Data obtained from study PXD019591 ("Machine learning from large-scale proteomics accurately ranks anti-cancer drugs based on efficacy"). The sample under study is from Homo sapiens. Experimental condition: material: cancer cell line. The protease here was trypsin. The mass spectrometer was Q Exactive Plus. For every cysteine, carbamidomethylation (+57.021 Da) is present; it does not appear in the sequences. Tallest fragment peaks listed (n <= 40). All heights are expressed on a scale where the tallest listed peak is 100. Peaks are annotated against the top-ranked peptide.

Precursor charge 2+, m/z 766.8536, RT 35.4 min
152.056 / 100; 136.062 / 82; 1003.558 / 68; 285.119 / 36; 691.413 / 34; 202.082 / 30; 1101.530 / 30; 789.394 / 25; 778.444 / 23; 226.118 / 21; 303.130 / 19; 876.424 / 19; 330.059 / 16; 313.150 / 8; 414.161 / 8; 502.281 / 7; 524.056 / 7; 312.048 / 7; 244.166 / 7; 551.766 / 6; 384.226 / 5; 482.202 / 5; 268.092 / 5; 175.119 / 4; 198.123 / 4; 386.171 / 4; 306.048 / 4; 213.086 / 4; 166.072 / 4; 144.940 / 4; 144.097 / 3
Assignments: 244.166: y2, 482.202: y4, 789.394: y7, 876.424: y8, 1101.530: y10, 202.082: b2, 303.130: b3, 384.226: y4-H3PO4, 691.413: y7-H3PO4, 778.444: y8-H3PO4, 1003.558: y10-H3PO4, 502.281: y10-H3PO4++, 285.119: b3-H2O, 414.161: b4-H2O, 198.123: internal-PQ-CO, 226.118: internal-PQ, 313.150: internal-PQS
Peptide matches:
1. SNTEPQSPPIAS[Phospho]PK [near certain, 99%]
Modifications: phosphorylation on S12
Molecular formula: C62H102N17O26P
Mass error: +0.5 ppm
Backbone bonds with an ion: 7 of 13
Taxon: Homo sapiens
Measured neutral mass: 1531.693 Da
Order not fixed by the main ion series: S1-N2, P5-Q6, P8-I10, A11-S12, P13-K14